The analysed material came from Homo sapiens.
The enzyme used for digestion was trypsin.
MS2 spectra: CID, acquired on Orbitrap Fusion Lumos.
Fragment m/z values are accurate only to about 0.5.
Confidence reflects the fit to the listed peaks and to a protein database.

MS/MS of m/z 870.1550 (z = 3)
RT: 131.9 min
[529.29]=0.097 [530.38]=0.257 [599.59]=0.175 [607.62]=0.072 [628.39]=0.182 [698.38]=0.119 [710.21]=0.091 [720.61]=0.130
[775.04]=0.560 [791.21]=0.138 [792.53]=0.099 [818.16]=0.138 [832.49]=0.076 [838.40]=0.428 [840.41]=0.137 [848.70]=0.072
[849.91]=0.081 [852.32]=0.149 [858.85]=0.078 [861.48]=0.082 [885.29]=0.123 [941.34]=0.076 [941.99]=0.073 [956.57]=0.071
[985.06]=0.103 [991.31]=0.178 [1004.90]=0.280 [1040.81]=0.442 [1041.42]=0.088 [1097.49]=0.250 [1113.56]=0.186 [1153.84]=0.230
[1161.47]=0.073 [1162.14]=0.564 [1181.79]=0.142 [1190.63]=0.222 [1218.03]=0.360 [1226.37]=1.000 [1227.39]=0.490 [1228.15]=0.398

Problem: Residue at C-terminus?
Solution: Arginine (R)

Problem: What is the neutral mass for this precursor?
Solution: The expression (m/z − 1.00728) × 3 evaluates to 2607.443 Da.

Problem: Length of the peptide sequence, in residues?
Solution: It contains 19 residues.

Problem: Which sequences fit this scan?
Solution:
1) [+229.1629]-GPPC[+57.0215]GPVNC[+57.0215]NEK[+229.1629]IVVLLQR (0.99)

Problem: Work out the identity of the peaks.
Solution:
* 529.29 = y4
* 599.59 = y8++ or y13-H2O+++
* 628.39 = y5
* 698.38 = b5
* 710.21 = y16+++
* 775.04 = y18+++
* 840.41 = y7
* 885.29 = b12++
* 941.34 = b13++
* 985.06 = y15++
* 991.31 = b14++
* 1040.81 = b15++
* 1097.49 = b16++
* 1113.56 = y17++
* 1153.84 = b17++
* 1161.47 = y18++
* 1218.03 = b18++

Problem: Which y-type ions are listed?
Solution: y4, y5, y7, y15, y16, y17 and y18.